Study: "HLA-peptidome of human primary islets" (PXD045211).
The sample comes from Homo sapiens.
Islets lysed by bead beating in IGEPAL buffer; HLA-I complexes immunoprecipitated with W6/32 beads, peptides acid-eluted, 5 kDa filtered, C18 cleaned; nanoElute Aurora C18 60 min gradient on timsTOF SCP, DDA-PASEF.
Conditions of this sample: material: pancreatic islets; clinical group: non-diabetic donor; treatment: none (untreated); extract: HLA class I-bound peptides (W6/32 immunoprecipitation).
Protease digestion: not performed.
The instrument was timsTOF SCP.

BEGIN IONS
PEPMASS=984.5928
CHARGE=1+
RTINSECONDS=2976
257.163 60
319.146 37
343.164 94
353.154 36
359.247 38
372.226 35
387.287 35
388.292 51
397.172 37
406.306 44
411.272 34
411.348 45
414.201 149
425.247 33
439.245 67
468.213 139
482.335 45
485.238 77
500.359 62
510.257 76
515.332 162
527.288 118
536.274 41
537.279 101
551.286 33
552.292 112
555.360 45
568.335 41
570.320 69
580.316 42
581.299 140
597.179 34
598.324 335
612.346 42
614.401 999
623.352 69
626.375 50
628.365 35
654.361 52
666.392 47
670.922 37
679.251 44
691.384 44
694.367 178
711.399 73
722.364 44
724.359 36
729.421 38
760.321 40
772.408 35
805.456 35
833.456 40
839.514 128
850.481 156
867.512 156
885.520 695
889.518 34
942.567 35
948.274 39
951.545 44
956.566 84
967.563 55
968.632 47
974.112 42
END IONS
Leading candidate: ALADNLLRV
Probability: 98%
Cleavages seen: 6 of 8
Source protein: Dipeptidase 1 (DPEP1, P16444)
Location: 341-349
Order not fixed by the main ion series: A1-A3
Fragment annotation:
y5	614.401
b6	598.324
b8	867.512
b8-NH3	850.481
internal LADN	414.201
b6-NH3	581.299
b5-NH3	468.213
a8	839.514
internal DNL	343.164
b5	485.238
b7	711.399
a6	570.320
y4	500.359
precursor-NH3	967.563
b6-H2O	580.316
y6	729.421